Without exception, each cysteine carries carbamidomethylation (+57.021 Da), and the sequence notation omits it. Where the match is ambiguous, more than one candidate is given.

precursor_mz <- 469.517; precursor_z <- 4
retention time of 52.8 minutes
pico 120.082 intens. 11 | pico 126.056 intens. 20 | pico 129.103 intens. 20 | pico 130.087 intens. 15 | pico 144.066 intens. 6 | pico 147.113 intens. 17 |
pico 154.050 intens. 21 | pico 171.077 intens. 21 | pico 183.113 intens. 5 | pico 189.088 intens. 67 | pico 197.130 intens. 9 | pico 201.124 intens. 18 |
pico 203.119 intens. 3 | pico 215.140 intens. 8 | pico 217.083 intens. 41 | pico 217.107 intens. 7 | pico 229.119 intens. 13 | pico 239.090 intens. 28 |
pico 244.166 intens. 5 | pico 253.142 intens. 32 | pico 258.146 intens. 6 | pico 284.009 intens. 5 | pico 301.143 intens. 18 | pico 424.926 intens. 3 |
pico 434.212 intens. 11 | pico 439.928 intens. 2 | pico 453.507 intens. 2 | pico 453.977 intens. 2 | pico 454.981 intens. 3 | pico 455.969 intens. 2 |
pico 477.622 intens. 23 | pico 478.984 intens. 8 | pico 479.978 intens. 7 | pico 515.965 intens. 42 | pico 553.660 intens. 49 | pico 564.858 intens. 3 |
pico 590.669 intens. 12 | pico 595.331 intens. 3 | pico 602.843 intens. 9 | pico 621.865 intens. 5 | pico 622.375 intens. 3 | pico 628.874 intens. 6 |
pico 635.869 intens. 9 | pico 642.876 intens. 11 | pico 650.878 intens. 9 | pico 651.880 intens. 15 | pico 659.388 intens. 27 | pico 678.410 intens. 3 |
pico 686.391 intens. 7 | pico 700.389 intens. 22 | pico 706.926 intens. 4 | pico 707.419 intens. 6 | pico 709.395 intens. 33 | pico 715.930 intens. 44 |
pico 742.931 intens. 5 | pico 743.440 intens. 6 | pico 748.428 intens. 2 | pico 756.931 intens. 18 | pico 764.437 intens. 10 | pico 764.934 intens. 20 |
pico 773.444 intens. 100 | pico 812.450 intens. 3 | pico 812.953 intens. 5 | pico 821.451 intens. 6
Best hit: SEIDLLNIRREFIEK
Match confidence: 99%
Modified residues: none; Molecular formula: C83H139N23O26; Monoisotopic mass: 1874.0262 Da; From protein: Annexin A6 (ANXA6, P08133); Organism: Homo sapiens; Neutral mass: 1874.039 Da; Residues the ladder does not order: S1-E2, N7-R9, R10-E14
Peak annotations: 120.082 [immonium F]; 129.103 [y1-H2O]; 130.087 [y1-NH3]; 147.113 [y1]; 189.088 [a2]; 201.124 [int. ID-CO]; 217.083 [b2]; 229.119 [int. ID]; 258.146 [y2-H2O]; 439.928 [y10+++]; 477.622 [y11+++]; 515.965 [y12+++]; 553.660 [y13+++]; 602.843 [y9++]; 650.878 [y10-NH3++]; 659.388 [y10++]; 706.926 [y11-H2O++]; 707.419 [y11-NH3++]; 715.930 [y11++]; 764.437 [y12-H2O++]; 764.934 [y12-NH3++]; 773.444 [y12++]; 821.451 [y6]

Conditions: organism=Homo sapiens. The proteins underwent trypsin digestion. Which fragmentation method? HCD.